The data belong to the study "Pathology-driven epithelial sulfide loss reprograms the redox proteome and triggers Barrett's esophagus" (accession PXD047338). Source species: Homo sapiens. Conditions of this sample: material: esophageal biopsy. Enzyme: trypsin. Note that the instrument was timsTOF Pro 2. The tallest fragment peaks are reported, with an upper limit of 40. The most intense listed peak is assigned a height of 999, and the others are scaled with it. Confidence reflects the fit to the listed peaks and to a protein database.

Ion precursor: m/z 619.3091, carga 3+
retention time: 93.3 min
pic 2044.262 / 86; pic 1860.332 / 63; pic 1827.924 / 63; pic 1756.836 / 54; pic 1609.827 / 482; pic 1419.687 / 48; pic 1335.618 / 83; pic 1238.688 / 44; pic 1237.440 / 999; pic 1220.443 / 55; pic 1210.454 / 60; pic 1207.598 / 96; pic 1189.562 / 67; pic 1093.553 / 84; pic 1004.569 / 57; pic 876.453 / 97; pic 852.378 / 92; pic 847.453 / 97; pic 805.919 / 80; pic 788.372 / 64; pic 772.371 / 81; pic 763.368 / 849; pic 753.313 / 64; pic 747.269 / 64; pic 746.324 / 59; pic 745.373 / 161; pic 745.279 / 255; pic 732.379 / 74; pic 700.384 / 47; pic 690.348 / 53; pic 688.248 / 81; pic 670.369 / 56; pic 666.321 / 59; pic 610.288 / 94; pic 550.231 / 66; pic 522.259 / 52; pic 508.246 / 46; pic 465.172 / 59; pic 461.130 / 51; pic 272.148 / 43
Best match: VM(+15.99)FTEDLKLPASFDAR
Confidence in the match: good
Chemical formula: C83H130N20O26S | Theoretical neutral mass: 1854.9186 Da | Error: -7.1 ppm | Explained intensity: 39% | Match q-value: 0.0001 | From protein: Cathepsin B (CTSB, P07858) | Organism: Homo sapiens | Neutral mass: 1854.905 Da | Residues the ladder does not order: F3-L7, A11-S12, F13-R16
Matched peaks: y(4) 508.25; y(6) 666.32; y(7)-H2O 745.37; y(7) 763.37; b(7) 852.38; y(8) 876.45; y(9) 1004.57; b(9) 1093.55; y(14) 1609.83; y(15) 1756.84